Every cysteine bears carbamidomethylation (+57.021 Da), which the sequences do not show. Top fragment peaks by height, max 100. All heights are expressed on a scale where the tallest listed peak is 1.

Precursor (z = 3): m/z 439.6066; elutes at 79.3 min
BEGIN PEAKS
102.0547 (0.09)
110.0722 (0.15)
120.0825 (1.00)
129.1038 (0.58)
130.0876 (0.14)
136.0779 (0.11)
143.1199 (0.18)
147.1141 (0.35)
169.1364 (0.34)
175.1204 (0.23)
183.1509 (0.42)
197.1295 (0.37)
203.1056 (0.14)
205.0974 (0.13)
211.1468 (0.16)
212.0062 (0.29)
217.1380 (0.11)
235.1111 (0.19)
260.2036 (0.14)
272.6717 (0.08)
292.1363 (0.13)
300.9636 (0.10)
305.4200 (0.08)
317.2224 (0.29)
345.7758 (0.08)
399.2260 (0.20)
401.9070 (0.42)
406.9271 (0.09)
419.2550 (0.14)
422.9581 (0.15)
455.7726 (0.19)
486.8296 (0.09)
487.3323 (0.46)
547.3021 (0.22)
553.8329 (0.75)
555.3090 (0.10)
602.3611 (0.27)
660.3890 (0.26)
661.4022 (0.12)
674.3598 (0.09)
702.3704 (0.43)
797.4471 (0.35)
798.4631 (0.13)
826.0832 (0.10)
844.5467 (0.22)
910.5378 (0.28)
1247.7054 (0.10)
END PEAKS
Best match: LPPVLHLQLMR (confidence 0.99)
Modified residues: none; Chemical formula: C61H105N17O13S; Precursor mass error: +13.7 ppm; Share of listed intensity explained: 37%; Bond coverage: 8 of 10; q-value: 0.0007; Neutral mass: 1315.798 Da; Specificity: one end was not made by the enzyme; Stretches of unproven order: P3-V4, L9-M10
Fragment assignments: 110.0722: immonium H, 175.1204: y1, 183.1509: a2, 211.1468: b2, 399.2260: y6^2+, 401.9070: y10^3+, 419.2550: y3, 455.7726: y7^2+, 547.3021: y4, 553.8329: y9^2+, 602.3611: y10^2+, 660.3890: y5, 797.4471: y6, 910.5378: y7

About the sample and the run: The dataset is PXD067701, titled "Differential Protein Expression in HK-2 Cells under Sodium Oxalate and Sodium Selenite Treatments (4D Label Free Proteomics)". Species sampled: Homo sapiens. Sample conditions: strain: HK-2; material: cells. The proteins had been digested by trypsin. Instrument: Q Exactive; fragmentation: HCD.